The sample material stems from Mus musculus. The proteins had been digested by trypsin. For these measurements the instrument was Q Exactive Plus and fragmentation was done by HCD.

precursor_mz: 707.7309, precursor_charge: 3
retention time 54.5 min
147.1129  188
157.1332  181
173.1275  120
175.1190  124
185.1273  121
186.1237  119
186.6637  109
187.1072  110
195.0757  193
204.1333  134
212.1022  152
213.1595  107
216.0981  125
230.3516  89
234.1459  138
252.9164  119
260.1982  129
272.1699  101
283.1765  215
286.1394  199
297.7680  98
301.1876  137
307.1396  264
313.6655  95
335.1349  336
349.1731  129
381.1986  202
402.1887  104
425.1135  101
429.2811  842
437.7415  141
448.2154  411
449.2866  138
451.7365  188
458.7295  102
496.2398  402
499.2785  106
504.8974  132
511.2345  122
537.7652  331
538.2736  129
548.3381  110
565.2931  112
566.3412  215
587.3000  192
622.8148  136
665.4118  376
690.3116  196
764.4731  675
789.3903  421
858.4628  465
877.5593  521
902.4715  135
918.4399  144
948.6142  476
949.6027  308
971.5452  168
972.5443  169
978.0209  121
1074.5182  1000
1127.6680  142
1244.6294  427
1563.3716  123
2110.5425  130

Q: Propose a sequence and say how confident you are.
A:
#1 GVDRTPYLGDVAIVVHPGKK (95%)

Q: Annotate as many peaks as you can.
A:
147.1129,y1
157.1332,int AI-CO
185.1273,int AI
186.1237,int GK
213.1595,int IV
283.1765,int PGK
286.1394,int LGD
313.6655,b6++
429.2811,y4
449.2866,int IVVH
451.7365,b8++
537.7652,b10++
566.3412,y5
587.3000,b11++
622.8148,b12++
665.4118,y6
764.4731,y7
789.3903,b7
877.5593,y8
902.4715,b8
1074.5182,b10
1244.6294,b12

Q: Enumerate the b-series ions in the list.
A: b6, b7, b8, b10, b11 and b12.

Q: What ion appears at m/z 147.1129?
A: m/z 147.1129 represents y1, namely the last residue (K), charge 1+.